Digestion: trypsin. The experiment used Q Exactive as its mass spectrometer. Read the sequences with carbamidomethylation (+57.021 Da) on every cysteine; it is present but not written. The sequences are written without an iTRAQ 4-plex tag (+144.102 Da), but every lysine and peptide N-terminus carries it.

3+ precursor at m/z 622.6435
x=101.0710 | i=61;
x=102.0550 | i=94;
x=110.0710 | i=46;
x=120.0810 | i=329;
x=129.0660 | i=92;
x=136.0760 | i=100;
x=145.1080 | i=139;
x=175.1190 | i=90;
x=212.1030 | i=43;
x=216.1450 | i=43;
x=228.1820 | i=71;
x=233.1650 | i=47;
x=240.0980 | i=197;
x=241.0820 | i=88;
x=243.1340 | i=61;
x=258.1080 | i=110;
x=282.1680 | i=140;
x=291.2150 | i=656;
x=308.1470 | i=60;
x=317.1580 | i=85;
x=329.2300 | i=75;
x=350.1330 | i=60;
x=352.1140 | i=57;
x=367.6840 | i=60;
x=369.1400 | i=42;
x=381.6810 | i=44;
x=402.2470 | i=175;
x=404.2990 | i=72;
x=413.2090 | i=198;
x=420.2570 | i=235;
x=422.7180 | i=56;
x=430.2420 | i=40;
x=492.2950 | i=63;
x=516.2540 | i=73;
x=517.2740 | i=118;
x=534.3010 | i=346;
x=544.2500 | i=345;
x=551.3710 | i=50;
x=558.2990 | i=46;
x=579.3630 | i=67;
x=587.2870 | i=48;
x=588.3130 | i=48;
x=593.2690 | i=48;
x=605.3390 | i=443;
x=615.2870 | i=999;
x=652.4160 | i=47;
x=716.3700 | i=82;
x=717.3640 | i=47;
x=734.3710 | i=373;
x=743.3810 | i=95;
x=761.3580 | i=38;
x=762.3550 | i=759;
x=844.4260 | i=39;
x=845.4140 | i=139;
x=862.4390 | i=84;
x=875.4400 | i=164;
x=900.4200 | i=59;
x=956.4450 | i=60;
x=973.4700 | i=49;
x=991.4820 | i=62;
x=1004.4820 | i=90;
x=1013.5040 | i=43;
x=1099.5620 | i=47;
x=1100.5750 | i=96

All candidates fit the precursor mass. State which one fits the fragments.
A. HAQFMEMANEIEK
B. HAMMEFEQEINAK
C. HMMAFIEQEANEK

Select C (HMMAFIEQEANEK). Totals of matched b and y ions: 3 for A, 4 for B and 15 for C.

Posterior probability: 99%
Matched peaks: 101.0710: imm Q; 102.0550: imm E; 110.0710: imm H; 120.0810: imm F; 145.1080: whole tag; 240.0980: EQ-H2O internal; 243.1340: IE internal; 258.1080: EQ internal; 282.1680: b1; 291.2150: y1; 308.1470: b4²⁺; 381.6810: b5²⁺; 402.2470: y2-H2O; 413.2090: b2; 420.2570: y2; 422.7180: y6-H2O²⁺; 516.2540: a3; 517.2740: y3-NH3; 534.3010: y3; 544.2500: b3; 588.3130: y4-NH3; 605.3390: y4; 615.2870: b4; 716.3700: y5-H2O; 762.3550: b5; 844.4260: y6-H2O; 845.4140: y6-NH3; 862.4390: y6; 875.4400: b6; 973.4700: y7-H2O; 991.4820: y7; 1004.4820: b7